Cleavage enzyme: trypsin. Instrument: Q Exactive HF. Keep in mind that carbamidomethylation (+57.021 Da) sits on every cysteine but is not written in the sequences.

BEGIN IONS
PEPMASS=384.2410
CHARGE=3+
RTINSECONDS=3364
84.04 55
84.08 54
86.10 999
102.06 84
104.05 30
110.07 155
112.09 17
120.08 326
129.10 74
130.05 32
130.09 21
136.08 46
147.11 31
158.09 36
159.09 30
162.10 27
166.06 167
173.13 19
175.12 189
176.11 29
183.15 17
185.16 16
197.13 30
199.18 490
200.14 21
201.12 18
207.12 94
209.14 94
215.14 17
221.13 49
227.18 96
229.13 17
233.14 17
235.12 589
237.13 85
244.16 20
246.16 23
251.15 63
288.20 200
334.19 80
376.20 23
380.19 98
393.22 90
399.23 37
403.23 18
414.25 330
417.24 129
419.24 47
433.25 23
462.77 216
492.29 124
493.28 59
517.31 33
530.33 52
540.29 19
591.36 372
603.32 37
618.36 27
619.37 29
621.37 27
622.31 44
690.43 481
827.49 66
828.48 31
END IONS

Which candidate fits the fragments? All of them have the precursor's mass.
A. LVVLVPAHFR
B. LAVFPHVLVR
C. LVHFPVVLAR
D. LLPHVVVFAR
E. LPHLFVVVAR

Choose D, LLPHVVVFAR. The counts of b and y ions that match are 1 for A, 1 for B, 2 for C, 10 for D and 3 for E.

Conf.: high
Labelled peaks:
y1	175.12
y2	246.16
y3	393.22
y4	492.29
y5	591.36
y6	690.43
y7	827.49
y7^2+	414.25
y8^2+	462.77
b2	227.18
y1-NH3	158.09
y2-NH3	229.13
y3-NH3	376.20
a2	199.18
PH-CO internal	207.12
HV-CO internal	209.14
PH internal	235.12
HV internal	237.13
PHV internal	334.19
PHVV internal	433.25
immonium L/I	86.10
immonium H	110.07
immonium R-NH3	112.09
immonium F	120.08